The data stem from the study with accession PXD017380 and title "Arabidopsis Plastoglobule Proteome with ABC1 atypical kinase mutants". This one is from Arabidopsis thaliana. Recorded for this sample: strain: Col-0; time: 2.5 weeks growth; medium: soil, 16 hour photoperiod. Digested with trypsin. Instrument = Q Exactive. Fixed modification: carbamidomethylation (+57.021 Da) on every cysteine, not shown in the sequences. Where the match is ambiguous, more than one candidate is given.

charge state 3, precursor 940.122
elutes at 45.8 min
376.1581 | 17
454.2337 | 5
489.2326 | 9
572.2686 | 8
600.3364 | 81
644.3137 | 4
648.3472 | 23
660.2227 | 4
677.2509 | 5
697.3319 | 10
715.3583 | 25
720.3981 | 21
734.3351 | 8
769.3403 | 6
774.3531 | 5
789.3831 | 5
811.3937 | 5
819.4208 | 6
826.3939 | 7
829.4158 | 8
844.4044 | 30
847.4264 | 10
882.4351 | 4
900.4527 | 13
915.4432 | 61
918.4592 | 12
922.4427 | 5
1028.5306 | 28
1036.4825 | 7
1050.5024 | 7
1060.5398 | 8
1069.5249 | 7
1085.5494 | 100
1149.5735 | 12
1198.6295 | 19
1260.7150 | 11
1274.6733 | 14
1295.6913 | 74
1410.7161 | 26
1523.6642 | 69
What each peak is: y10 (1085.55); y5 (600.34); y12 (1295.69); b15 (1523.66); y8 (915.44); y7 (844.40); y9 (1028.53); y13 (1410.72); y6 (715.36); y12(2+) (648.35); y11 (1198.63); b9-18 (900.45); b9 (918.46); b8 (847.43); b4 (489.23); b5-18 (572.27); b8-18 (829.42); b7 (734.34); y7-18 (826.39); a8 (819.42); int(PENL) (454.23); y17(2+) (922.44)
Best candidate: PDYLTGSLAGDNGFDPLGLAEDPENLK (99%)
Molecular formula: C124H188N30O45; Calculated mass: 2817.3345 Da; Intensity explained: 80%; Observed mass: 2817.344 Da; Peptide ends: one end was not made by the enzyme